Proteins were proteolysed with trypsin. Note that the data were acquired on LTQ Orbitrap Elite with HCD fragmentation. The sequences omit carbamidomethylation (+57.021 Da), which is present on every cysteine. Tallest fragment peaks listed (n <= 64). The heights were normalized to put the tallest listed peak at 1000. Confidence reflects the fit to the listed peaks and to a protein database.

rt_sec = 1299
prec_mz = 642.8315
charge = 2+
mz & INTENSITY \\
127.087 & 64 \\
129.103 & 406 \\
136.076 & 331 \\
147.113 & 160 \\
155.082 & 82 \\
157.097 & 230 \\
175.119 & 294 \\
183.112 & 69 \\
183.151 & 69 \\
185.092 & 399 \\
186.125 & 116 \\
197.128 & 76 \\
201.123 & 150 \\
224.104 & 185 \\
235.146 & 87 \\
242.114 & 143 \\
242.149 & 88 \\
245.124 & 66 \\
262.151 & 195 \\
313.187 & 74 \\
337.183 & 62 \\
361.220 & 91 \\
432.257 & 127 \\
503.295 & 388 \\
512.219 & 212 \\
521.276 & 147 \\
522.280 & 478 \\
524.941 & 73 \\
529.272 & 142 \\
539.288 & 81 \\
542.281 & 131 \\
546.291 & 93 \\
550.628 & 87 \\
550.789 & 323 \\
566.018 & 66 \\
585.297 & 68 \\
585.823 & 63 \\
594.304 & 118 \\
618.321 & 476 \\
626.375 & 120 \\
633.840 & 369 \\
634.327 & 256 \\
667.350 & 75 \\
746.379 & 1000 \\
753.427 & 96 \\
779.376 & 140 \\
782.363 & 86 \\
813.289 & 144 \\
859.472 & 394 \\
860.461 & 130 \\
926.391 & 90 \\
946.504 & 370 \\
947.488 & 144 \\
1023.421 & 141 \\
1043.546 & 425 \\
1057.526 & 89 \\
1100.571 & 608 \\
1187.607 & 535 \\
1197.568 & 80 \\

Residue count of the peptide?
Length: 13 residues.

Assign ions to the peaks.
y1 175.119, y2 262.151, y3 361.220, y4 432.257, y5 503.295, y6 618.321, y7 746.379, y8 859.472, y9 946.504, y10 1043.546, y10^2 522.280, y11 1100.571, y11^2 550.789, y12 1187.607, y12^2 594.304, b2 185.092, b3 242.114, b6 539.288, b7 667.350, b8 782.363, y2-NH3 245.124, y11-NH3^2 542.281, y12-H2O^2 585.297, b3-H2O 224.104, b6-H2O 521.276, a2 157.097, int GP-CO 127.087, int GP 155.082, int SL-H2O 183.112, int SL 201.123, int LQ 242.149

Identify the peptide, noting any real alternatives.
PSGPSLQDAAVSR - 0.99

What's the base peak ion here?
m/z 746.379 represents y7, namely the last 7 residues (QDAAVSR), charge 1+.

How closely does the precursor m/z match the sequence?
m/z (calc) = 642.8308; error = +1.1 ppm.